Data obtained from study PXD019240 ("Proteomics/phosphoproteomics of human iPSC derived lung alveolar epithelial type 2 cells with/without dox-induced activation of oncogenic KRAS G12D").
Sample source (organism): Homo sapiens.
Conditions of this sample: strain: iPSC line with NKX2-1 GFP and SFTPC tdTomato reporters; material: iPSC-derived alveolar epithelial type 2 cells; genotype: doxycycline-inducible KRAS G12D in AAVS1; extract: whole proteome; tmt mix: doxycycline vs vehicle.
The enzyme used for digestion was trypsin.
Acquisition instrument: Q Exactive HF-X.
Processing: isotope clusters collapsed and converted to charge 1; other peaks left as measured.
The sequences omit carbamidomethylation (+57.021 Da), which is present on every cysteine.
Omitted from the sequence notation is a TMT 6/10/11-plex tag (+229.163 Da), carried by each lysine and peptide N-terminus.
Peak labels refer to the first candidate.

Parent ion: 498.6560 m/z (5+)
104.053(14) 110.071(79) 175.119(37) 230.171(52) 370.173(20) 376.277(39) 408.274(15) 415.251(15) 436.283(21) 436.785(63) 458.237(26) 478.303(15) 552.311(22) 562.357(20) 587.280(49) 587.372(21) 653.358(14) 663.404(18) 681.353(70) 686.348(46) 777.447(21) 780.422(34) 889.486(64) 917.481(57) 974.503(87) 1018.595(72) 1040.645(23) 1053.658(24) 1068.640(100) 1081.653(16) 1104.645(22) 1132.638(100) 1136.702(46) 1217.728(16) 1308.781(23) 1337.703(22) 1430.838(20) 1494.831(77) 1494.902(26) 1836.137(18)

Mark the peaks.
104.053 M immonium
110.071 H immonium
230.171 intact tag
370.173 internal-PSAN
376.277 y1
415.251 b2
552.311 b3
562.357 y2
653.358 a4
663.404 y3
681.353 b4
777.447 y4
780.422 b5
889.486 a6
917.481 b6
974.503 b7

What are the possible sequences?
GQHEVHGMPSANTHNTWK
Probability: 0.99

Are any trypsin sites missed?
No missed sites.

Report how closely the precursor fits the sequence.
Theoretical m/z 498.6560; mass error 0.0 ppm.